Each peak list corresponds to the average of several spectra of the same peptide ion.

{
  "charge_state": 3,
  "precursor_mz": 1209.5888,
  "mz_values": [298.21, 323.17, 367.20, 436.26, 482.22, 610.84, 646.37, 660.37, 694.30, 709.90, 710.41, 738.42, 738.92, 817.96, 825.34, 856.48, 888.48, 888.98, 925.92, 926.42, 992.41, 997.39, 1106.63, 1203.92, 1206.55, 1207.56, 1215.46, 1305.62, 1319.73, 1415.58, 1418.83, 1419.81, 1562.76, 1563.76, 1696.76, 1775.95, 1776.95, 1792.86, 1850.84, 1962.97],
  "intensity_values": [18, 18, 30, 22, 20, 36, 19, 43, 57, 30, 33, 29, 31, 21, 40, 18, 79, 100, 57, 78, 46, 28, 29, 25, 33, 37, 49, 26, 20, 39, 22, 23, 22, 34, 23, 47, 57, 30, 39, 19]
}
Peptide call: IIAVGHQHHLNVVGWN(deam)PGPALSISMGDMPDDGYK
Match confidence: 0.90
Molecular formula: C161H244N44O48S2
Protein match: Putative glucose-6-phosphate 1-epimerase (yeaD, P39173)
Protein positions: 228-261
Species: Escherichia coli
Order taken from the database: I1-A3, V4-H8, H9-L10, W15-N16, P17-G18, P19-L21, S22-I23, S24-M25, G26-D27, P29-D30, G32-K34
Matched peaks:
367.20,y3
482.22,y4
694.30,y6
825.34,y7
997.39,y9
1215.46,y11
1415.58,y13
1696.76,y16
1850.84,y18
925.92,y18²⁺
298.21,b3
856.48,b8
1106.63,b10
610.84,b11²⁺
1319.73,b12
660.37,b12²⁺
709.90,b13²⁺
738.42,b14²⁺
1776.95,b16
888.98,b16²⁺
1203.92,precursor-NH3³⁺
323.17,internal PGPA
436.26,internal PGPAL
710.41,b13²⁺ 13C
738.92,b14²⁺ 13C
926.42,y18²⁺ 13C

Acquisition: The sample was prepared from Escherichia coli. The spectra were recorded with HCD fragmentation.